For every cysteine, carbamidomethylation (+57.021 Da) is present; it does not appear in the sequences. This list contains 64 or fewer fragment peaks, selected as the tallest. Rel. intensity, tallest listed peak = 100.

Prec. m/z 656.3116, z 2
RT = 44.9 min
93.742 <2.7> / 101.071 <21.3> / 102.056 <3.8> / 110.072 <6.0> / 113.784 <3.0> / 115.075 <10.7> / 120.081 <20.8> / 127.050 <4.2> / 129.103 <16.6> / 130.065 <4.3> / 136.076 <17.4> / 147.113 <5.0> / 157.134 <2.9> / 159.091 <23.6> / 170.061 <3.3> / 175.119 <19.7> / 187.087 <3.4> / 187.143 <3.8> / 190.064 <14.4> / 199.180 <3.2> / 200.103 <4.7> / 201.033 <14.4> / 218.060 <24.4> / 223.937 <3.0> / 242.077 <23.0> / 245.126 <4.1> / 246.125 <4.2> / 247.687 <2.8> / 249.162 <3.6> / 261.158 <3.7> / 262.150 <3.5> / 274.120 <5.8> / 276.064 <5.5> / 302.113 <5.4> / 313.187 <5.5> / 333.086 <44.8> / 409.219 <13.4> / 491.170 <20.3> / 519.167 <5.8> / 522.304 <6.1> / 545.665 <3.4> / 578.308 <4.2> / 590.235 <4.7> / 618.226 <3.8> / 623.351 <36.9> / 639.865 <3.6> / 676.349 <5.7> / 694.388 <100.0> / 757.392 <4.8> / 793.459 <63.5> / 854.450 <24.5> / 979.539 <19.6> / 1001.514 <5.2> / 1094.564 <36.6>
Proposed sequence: GCDWVATIFSR, probability 99%
Modified residues: only the fixed ones
Elemental formula: C58H86N16O17S
Theoretical neutral mass: 1310.6078 Da
Precursor mass error: +0.7 ppm
Protein match: Ubiquitin-associated and SH3 domain-containing protein B (UBASH3B, Q8TF42)
Location: 239-249
Taxon: Homo sapiens
Peak identities: 120.08 imm F, 159.09 imm W, 175.12 y1, 190.06 a2, 218.06 b2, 245.13 y2-NH3, 261.16 internal-IF, 262.15 y2, 274.12 internal-DW-CO, 276.06 internal-CD, 302.11 internal-DW, 333.09 b3, 409.22 y3, 491.17 a4, 519.17 b4, 522.30 y4, 623.35 y5, 694.39 y6, 793.46 y7, 979.54 y8, 1094.56 y9

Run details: Material from Homo sapiens was analysed. Fragment ions were generated by HCD.